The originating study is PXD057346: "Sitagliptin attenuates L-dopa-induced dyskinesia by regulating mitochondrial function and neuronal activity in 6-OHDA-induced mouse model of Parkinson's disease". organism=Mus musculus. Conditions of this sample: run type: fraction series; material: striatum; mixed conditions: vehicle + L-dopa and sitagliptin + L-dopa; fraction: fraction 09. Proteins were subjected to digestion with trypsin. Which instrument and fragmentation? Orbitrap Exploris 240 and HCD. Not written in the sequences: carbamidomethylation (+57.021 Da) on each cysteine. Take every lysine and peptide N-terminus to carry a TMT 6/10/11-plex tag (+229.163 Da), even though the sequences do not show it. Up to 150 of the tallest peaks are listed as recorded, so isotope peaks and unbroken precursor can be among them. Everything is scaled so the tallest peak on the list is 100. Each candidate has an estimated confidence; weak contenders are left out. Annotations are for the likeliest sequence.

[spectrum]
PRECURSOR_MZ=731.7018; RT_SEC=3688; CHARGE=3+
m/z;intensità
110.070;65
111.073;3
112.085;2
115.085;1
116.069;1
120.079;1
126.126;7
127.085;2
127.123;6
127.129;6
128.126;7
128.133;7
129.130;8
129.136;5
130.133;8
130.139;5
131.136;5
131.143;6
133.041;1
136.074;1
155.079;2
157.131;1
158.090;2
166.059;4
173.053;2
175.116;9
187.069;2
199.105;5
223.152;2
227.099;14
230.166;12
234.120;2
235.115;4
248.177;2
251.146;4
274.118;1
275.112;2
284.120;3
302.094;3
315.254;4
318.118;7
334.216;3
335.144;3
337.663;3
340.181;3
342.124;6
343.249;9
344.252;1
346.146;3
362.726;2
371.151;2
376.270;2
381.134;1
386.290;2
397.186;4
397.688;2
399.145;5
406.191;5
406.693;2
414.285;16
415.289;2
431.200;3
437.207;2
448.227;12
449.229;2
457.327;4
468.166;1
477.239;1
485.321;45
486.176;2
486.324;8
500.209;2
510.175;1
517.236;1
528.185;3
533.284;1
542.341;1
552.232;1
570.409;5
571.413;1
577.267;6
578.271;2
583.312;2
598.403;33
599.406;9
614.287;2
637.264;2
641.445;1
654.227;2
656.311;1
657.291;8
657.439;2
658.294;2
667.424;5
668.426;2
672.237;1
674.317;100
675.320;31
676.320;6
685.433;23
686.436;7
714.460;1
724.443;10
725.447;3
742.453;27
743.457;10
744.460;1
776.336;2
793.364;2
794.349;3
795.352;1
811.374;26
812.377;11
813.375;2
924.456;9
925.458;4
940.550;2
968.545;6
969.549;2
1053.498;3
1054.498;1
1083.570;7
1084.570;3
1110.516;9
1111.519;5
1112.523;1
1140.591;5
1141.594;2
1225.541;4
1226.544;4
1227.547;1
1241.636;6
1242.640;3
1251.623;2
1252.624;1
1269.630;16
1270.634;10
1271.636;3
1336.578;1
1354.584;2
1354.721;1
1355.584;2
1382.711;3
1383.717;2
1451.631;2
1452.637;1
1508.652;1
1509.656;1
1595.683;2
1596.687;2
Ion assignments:
175.116,y1 +R
335.144,y2 +C
448.227,y3 +I
577.267,y4 +E
674.317,y5 +P
337.663,y5^2
811.374,y6 +H
406.191,y6^2
924.456,y7 +I
1053.498,y8 +E
1110.516,y9 +G
1225.541,y10 +D
1354.584,y11 +E
1451.631,y12 +P
1508.652,y13 +G
1595.683,y14 +S
343.249,b1 +L
414.285,b2 +A
485.321,b3 +A
598.403,b4 +I
685.433,b5 +S
742.453,b6 +G
968.545,b8 +PE
1083.570,b9 +D
1140.591,b10 +G
1269.630,b11 +E
1382.711,b12 +I
158.090,y1-NH3
318.118,y2-NH3
431.200,y3-NH3
656.311,y5-H2O
657.291,y5-NH3
793.364,y6-H2O
794.349,y6-NH3
397.186,y6-H2O^2
1336.578,y11-H2O
667.424,b5-H2O
724.443,b6-H2O
1251.623,b11-H2O
315.254,a1
386.290,a2
457.327,a3
570.409,a4
657.439,a5
714.460,a6
940.550,a8
1241.636,a11
1354.721,a12
127.085,int GP-CO
155.079,int GP
173.053,int DG
187.069,int GE
199.105,int PE-CO
223.152,int IH-CO
227.099,int PE
235.115,int HP
251.146,int IH
274.118,int IC
284.120,int GPE
302.094,int EDG
340.181,int PEI
342.124,int PED
371.151,int SGPE
399.145,int GPED
437.207,int GEIH
477.239,int EIHP
500.209,int PEIC
528.185,int PEDGE
110.070,imm(H)
112.085,imm(R-NH3)
133.041,imm(C(cam))
230.166,intact tag
126.126,reporter
127.123,reporter
127.129,reporter
128.126,reporter
128.133,reporter
129.130,reporter
129.136,reporter
130.133,reporter
130.139,reporter
131.136,reporter
131.143,reporter
111.073,imm(H) 13C
344.252,b1 13C
397.688,y6-H2O^2 13C
406.693,y6^2 13C
415.289,b2 13C
449.229,y3 13C
486.324,b3 13C
571.413,a4 13C
578.271,y4 13C
599.406,b4 13C
658.294,y5-NH3 13C
668.426,b5-H2O 13C
675.320,y5 13C
676.320,y5 13C2
686.436,b5 13C
725.447,b6-H2O 13C
743.457,b6 13C
744.460,b6 13C2
795.352,y6-NH3 13C
812.377,y6 13C
813.375,y6 13C2
925.458,y7 13C
969.549,b8 13C
1054.498,y8 13C
1084.570,b9 13C
1111.519,y9 13C
1112.523,y9 13C2
1141.594,b10 13C
1226.544,y10 13C
1227.547,y10 13C2
1242.640,a11 13C
1252.624,b11-H2O 13C
1270.634,b11 13C
1271.636,b11 13C2
1355.584,y11 13C
1383.717,b12 13C
1452.637,y12 13C
1509.656,y13 13C
1596.687,y14 13C
Suggested sequence: LAAISGPEDGEIHPEICR
Confidence: secure
PTMs: only the fixed ones; Chemical formula: C91[13C]4H154N25[15N]O31S; Backbone bonds with an ion: 17 of 17; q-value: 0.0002; Source protein: Regulator of G-protein signaling 7-binding protein (Rgs7bp, Q8BQP9); Residues: 106-123; Precursor neutral mass: 2192.084 Da; Residues the ladder does not order: none